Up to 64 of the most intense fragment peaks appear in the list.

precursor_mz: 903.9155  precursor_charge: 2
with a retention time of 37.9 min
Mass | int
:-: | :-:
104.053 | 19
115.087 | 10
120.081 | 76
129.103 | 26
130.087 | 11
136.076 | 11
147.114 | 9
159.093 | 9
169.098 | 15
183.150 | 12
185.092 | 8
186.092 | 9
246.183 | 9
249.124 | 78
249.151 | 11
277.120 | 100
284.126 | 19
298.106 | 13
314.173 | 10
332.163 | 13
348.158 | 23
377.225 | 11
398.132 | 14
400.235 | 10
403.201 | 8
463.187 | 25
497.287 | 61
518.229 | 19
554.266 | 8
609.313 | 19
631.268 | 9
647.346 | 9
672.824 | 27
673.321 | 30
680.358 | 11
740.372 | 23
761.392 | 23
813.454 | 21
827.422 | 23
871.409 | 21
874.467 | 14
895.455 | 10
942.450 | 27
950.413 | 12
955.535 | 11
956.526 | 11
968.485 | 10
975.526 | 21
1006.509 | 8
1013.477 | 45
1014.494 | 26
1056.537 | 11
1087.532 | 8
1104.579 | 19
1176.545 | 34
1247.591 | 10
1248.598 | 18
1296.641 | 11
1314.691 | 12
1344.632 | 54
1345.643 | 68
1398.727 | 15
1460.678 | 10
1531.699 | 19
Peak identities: 147.11 (y1), 246.18 (y2), 377.23 (y3), 609.31 (y5), 680.36 (y6), 827.42 (y7), 942.45 (y8), 1013.48 (y9), 1176.55 (y10), 1247.59 (y11), 1344.63 (y12), 672.82 (y12++), 277.12 (b2), 348.16 (b3), 463.19 (b4), 129.10 (y1-H2O), 130.09 (y1-NH3), 249.12 (a2), 169.10 (internal-PA), 284.13 (internal-ADP), 332.16 (internal-PAY), 403.20 (internal-PAYA), 518.23 (internal-PAYAD), 104.05 (immonium M), 120.08 (immonium F), 136.08 (immonium Y), 673.32 (y12++ isotope), 1345.64 (y12 isotope)
Candidates, best first:
  FEADPAYADFATMMVK 99%
Calculated monoisotopic mass: 1805.8004 Da | Error: +8.9 ppm | Intensity explained: 61% | Bonds covered: 13 of 15 | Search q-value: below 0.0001 | Protein match: Formate--tetrahydrofolate ligase (fhs, A0A8S0VVP6) | Position in protein: 502-517 | Species: Acididesulfobacillus acetoxydans | Precursor neutral mass: 1805.816 Da | Residues whose order the peaks leave open: F1-E2, T12-M13
Probably co-isolated: KLGANIGINSSLDDPIETLNSLTNGR/3 at m/z 904.81, with 761.39 (y7), 975.53 (y9), 1104.58 (y10), 1398.73 (b14)

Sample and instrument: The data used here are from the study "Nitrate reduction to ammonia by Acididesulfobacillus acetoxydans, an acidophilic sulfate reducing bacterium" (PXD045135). Sample organism: Acididesulfobacillus acetoxydans. Recorded for this sample: strain: DSM 29876; material: cells; medium: anoxic basal medium with glycerol and yeast extract; time: mid-exponential phase; treatment: nitrate as electron acceptor (20 mM nitrate). Protease: trypsin. Spectra were recorded on Orbitrap Exploris 480 using HCD fragmentation.